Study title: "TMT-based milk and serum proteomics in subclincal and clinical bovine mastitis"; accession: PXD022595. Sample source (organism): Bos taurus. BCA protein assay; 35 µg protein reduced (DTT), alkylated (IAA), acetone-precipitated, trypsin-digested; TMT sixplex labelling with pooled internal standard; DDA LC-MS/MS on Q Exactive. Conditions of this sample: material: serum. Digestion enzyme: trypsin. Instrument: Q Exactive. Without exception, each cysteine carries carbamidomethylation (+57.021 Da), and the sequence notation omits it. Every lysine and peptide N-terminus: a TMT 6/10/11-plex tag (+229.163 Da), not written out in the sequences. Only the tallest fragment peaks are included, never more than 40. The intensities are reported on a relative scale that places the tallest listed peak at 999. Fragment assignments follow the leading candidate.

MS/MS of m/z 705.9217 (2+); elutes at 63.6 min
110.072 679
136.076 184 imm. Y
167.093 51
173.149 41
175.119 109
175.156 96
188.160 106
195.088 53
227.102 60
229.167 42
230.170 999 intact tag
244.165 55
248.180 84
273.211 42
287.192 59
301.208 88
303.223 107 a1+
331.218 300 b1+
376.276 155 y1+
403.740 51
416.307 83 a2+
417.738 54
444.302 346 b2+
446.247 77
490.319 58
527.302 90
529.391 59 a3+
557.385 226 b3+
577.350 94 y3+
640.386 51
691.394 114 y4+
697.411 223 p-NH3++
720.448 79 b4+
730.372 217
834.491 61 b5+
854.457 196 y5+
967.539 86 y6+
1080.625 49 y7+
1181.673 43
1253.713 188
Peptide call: TIIYNNSK, probability 50%; alternatively TLIYNSNK, probability 40%
Different peptides fit this precursor.
Measured neutral mass: 1409.829 Da